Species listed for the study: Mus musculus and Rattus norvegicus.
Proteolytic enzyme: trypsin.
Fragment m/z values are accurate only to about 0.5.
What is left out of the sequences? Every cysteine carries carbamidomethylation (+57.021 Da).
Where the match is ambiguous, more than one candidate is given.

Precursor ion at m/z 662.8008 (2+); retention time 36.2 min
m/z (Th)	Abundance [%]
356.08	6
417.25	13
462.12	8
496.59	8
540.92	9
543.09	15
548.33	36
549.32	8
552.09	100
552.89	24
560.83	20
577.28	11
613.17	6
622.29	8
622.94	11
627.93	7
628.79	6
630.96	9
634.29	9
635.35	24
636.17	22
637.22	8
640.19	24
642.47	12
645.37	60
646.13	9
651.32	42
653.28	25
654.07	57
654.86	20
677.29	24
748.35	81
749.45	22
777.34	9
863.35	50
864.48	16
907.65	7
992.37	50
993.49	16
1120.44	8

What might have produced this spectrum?
- GFQEDAEMNKR, 99%

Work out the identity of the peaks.
417.25 [y3]; 462.12 [b4]; 548.33 [y4]; 549.32 [y4 isotope]; 560.83 [y9++]; 577.28 [b5]; 634.29 [y10++]; 654.07 [parent-H2O++]; 677.29 [y5]; 748.35 [y6]; 749.45 [y6 isotope]; 777.34 [b7]; 863.35 [y7]; 864.48 [y7 isotope]; 992.37 [y8]; 993.49 [y8 isotope]; 1120.44 [y9]

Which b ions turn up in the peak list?
b4, b5 and b7.